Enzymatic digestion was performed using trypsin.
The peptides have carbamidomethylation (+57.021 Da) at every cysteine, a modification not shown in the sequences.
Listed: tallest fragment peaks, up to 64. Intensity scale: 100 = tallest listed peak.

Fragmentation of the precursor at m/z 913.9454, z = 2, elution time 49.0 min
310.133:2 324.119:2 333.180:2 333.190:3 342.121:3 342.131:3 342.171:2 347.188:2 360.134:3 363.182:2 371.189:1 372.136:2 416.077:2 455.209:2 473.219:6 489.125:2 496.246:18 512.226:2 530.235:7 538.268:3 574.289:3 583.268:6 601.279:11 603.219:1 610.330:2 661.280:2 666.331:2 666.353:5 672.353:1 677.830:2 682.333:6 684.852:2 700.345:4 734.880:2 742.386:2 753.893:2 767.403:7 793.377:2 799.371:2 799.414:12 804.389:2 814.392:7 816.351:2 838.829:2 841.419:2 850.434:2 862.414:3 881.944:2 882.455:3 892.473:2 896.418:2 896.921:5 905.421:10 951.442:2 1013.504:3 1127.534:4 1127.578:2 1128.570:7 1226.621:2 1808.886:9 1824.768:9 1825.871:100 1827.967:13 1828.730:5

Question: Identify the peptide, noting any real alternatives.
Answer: ETELGAVNVM[Oxidation]TGIYTGR, secure

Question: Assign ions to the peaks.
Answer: 333.190 y3 | 342.131 b3-H2O | 360.134 b3 | 371.189 internal ELGA | 455.209 b4-H2O | 473.219 b4 | 496.246 y4 | 512.226 b5-H2O | 530.235 b5 | 583.268 b6-H2O | 601.279 b6 | 666.353 y6 | 672.353 a7 | 677.830 y13++ | 682.333 b7-H2O | 700.345 b7 | 767.403 y7 | 814.392 b8 | 850.434 y8-CH4SO | 881.944 precursor-CH4SO++ | 896.418 b9-NH3 | 905.421 precursor-NH3++ | 1013.504 y9 | 1127.534 y10 | 1226.621 y11

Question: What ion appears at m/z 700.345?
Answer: m/z 700.345 = b7; the first 7 residues (ETELGAV), charge 1+.

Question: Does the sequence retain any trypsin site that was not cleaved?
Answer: It has none.

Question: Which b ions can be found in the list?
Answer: b3, b4, b5, b6, b7 and b8.

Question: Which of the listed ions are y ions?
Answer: y3, y4, y6, y7, y9, y10, y11 and y13.